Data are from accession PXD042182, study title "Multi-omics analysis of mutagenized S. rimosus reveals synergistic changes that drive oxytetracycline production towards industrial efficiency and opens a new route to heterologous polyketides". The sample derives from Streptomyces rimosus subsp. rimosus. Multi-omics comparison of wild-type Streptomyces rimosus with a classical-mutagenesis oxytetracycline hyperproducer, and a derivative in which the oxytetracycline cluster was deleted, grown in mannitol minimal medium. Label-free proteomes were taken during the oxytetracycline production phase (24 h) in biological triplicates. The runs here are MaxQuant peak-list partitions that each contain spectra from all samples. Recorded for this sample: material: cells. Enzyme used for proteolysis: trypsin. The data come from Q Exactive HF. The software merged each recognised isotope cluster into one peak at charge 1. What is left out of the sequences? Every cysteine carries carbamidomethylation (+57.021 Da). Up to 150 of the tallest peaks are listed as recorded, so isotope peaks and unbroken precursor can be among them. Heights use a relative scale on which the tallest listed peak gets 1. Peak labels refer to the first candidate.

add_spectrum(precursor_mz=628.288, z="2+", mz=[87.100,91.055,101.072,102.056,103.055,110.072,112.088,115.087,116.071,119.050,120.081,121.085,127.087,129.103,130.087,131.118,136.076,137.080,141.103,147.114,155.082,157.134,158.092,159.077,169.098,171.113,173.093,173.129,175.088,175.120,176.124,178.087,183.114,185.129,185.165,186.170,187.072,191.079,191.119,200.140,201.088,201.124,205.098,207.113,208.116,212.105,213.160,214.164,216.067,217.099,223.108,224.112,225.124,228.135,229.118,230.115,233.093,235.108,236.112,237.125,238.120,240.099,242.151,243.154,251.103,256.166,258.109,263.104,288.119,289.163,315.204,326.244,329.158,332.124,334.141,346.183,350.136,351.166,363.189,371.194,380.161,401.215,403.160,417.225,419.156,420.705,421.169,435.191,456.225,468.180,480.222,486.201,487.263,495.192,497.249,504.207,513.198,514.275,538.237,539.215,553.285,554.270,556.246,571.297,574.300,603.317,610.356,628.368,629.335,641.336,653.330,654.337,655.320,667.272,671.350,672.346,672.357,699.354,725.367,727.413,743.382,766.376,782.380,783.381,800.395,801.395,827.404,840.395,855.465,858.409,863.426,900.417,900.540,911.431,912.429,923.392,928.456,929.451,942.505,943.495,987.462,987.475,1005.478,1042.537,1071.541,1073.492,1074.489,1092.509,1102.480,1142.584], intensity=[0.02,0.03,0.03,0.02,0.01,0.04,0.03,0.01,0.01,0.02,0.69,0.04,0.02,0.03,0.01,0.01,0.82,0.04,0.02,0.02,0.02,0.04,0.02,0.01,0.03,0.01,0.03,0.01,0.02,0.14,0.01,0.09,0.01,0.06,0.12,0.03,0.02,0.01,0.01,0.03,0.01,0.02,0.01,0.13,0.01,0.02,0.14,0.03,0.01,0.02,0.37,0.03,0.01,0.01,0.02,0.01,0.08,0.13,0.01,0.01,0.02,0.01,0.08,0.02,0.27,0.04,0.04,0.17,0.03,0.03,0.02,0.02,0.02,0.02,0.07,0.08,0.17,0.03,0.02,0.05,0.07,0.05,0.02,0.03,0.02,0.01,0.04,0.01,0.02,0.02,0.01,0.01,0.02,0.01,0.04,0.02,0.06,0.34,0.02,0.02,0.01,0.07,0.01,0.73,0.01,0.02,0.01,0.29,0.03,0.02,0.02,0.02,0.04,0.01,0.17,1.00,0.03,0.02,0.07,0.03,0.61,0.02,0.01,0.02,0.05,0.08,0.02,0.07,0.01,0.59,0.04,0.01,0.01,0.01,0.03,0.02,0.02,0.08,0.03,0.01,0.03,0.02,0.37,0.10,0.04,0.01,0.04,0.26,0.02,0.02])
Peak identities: 112.088 immonium R-NH3, 120.081 immonium F, 121.085 immonium F isotope, 127.087 internal GP-CO, 136.076 immonium Y, 137.080 immonium Y isotope, 141.103 internal PA-CO, 155.082 internal GP, 158.092 y1-NH3+, 159.077 internal TG, 169.098 internal PA, 173.093 internal AT, 175.120 y1+, 176.124 y1+ isotope, 187.072 internal DA, 207.113 internal SF-CO, 208.116 internal SF-CO isotope, 212.105 internal ATG-H2O, 217.099 internal SF-H2O, 223.108 a2+, 224.112 a2+ isotope, 230.115 internal ATG, 233.093 b2-H2O+, 235.108 internal SF, 236.112 internal SF isotope, 251.103 b2+, 263.104 internal FD, 288.119 internal DAT, 289.163 y2+, 329.158 y3-NH3+, 332.124 internal SFD-H2O, 334.141 internal FDA, 346.183 y3+, 350.136 internal SFD, 363.189 y8-H2O++, 380.161 b3-H2O+, 417.225 y4+, 420.705 y9-H2O++, 435.191 internal FDAT, 495.192 b4-H2O+, 497.249 y5-NH3+, 513.198 b4+, 514.275 y5+, 554.270 y6-NH3+, 571.297 y6+, 654.337 y7-H2O+, 655.320 y7-NH3+, 667.272 b6-H2O+, 672.346 y7+, 725.367 y8-H2O+, 743.382 y8+, 840.395 y9-H2O+, 858.409 y9+, 987.462 y10-H2O+, 1005.478 y10+, 1092.509 y11+
Proposed peptide: YSFDATGPAGNR
Assignment confidence: 0.99
Mods: none
Formula: C54H78N16O19
Calculated mass: 1254.5629 Da
Bonds covered: 11 of 11
Protein: Endonuclease YhcR (yhcR2, A0ABY3ZAI3)
Observed mass: 1254.561 Da
Order taken from the database: none